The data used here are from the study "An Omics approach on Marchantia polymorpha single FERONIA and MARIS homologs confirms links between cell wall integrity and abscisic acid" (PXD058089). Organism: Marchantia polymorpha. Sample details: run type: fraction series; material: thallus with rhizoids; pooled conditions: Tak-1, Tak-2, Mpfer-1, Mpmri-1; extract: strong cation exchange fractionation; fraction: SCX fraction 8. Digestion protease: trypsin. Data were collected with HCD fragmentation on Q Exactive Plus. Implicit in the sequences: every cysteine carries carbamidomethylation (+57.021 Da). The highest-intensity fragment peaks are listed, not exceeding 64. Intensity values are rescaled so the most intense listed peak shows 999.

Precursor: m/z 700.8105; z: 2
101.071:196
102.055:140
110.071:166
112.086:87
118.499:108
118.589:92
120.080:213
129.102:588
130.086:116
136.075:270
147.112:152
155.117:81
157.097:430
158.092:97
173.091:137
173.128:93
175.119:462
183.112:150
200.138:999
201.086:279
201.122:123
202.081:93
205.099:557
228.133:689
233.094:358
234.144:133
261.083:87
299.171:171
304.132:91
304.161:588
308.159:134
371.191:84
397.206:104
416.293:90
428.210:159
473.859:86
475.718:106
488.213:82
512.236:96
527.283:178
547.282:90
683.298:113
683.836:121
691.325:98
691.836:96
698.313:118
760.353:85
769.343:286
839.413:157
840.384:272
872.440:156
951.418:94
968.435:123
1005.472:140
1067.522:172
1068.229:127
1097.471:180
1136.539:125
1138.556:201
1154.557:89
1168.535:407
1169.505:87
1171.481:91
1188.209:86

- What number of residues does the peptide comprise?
  The peptide is 12 residues long.

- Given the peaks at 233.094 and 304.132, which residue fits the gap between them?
  It works out to 71.038, which fits alanine (A) (residue mass 71.037).

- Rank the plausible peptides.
  TMAEQAAWDYSK
Assignment confidence: 0.99

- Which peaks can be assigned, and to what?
  129.102: y_1-H2O
205.099: a_2
1168.535: y_10
233.094: b_2
769.343: y_6
840.384: y_7
136.075: Y immonium
101.071: Q immonium
1097.471: y_9
147.112: y_1
102.055: E immonium
234.144: y_2
968.435: y_8
698.313: y_5
130.086: y_1-NH3
475.718: y_8-H2O(2+)
397.206: y_3
512.236: y_4
951.418: y_8-NH3
304.132: b_3

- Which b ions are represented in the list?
  b2 and b3.

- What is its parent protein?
  NAD-dependent epimerase/dehydratase domain-containing protein (AXG93_815s1630, A0A176W0A0), residues 172 to 183.